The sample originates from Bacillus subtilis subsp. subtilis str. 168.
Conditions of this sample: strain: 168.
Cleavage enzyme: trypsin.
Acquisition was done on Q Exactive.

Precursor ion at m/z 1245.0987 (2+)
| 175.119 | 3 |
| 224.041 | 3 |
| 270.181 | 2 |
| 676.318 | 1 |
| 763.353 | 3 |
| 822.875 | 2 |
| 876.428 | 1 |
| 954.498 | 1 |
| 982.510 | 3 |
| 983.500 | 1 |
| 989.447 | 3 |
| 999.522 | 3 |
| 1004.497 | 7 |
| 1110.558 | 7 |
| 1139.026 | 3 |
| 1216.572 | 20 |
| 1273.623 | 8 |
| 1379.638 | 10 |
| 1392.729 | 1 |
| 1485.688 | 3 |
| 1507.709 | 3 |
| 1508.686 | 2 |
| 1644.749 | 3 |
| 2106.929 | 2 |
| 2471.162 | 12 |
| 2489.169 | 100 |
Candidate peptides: {"LVGLEGFEHQYPDQLSGGMQQR": "99%"}
PTMs: none
Error: +0.9 ppm
Intensity explained: 41%
Bond coverage: 13 of 21
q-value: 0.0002
Protein match: Glycine betaine transport ATP-binding protein OpuAA (opuAA, P46920)
Location: 156-177
Organism: Bacillus subtilis
Residues the ladder does not order: L1-V2, G6-E8, P12-D13, G17-Q21
Peak labels:
| 175.119 | 3 | [y1]
| 224.041 | 3 | [unassigned]
| 270.181 | 2 | [b3]
| 676.318 | 1 | [y6]
| 763.353 | 3 | [y7]
| 822.875 | 2 | [y14 2+]
| 876.428 | 1 | [y8]
| 954.498 | 1 | [a9]
| 982.510 | 3 | [b9]
| 983.500 | 1 | [unassigned]
| 989.447 | 3 | [y17 2+]
| 999.522 | 3 | [unassigned]
| 1004.497 | 7 | [y9]
| 1110.558 | 7 | [b10]
| 1139.026 | 3 | [y20 2+]
| 1216.572 | 20 | [y11]
| 1273.623 | 8 | [b11]
| 1379.638 | 10 | [y12]
| 1392.729 | 1 | [unassigned]
| 1485.688 | 3 | [b13]
| 1507.709 | 3 | [y13]
| 1508.686 | 2 | [unassigned]
| 1644.749 | 3 | [y14]
| 2106.929 | 2 | [y18]
| 2471.162 | 12 | [unassigned]
| 2489.169 | 100 | [unassigned]